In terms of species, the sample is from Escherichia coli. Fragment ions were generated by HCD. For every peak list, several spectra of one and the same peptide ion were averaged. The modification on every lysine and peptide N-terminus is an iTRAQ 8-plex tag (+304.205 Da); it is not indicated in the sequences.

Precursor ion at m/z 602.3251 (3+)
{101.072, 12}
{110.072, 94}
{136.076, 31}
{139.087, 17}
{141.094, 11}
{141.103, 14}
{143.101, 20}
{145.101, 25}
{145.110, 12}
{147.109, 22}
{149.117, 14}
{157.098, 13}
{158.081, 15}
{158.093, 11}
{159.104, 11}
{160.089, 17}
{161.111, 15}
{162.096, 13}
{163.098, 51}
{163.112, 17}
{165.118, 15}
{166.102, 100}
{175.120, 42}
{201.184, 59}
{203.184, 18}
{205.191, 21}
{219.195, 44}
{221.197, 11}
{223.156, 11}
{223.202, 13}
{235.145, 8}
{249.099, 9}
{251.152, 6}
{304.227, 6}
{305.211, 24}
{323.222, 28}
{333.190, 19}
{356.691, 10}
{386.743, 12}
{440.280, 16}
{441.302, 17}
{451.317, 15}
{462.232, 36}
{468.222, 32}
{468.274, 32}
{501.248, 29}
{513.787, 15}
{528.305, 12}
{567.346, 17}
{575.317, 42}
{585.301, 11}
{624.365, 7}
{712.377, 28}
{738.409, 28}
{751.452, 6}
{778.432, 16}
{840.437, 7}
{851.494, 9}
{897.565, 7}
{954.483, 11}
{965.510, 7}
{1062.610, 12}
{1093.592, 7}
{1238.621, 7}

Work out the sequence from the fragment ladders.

Taking the precursor at m/z 602.3251 with its charge of 3+, we get a neutral mass of 1803.953 Da.

y-ion series, C-terminus onward, starting at 19.018 (water plus a proton):
y1 175.120: +156.102 = R
y3 333.190: +158.070 = perhaps A + S, or G + T (order unknown)
y4 462.232: +129.042 = E
y5 575.317: +113.085 = L/I
y6 712.377: +137.060 = H
y7 840.437: +128.060 = Q
y8 954.483: +114.046 = N
y(n) 1238.621: +284.138 = perhaps F + H (order unknown)
From the last y ion to the whole peptide (MH+): 566.34 = perhaps V + Y, after taking off the terminal +304.21 (order unknown)

b series, N-terminal residue first, counted from a proton (1.007):
b1 468.274: +467.267 = Y with the terminal +304.21
b2 567.346: +99.072 = V
b3 624.365: +57.019 = G
b(n) 738.409: +114.044 = a gap consistent with N, or G + G
b(n) 851.494: +113.085 = L/I
b(n) 1093.592: +242.098 = perhaps N + Q (order unknown)

Putting the steps together: YVG(114.044 Da)LNQHLE(158.070 Da)R. This is not a full sequence. Each L may be isoleucine.

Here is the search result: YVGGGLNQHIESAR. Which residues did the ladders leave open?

Gap 114.044 -> GG (114.043)
Gap 158.070 -> SA (158.069)
Total: 1803.953 Da calculated, 1803.953 Da from the precursor.

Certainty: firm
Fragment annotation:
101.072,immonium Q
110.072,immonium H
136.076,immonium Y
158.093,y1-NH3+
175.120,y1+
305.211,cleaved tag
333.190,y3+
356.691,y6++
440.280,a1+
462.232,y4+
468.274,b1+
567.346,b2+
575.317,y5+
624.365,b3+
712.377,y6+
738.409,b5+
840.437,y7+
851.494,b6+
954.483,y8+
1093.592,b8+
1238.621,y12+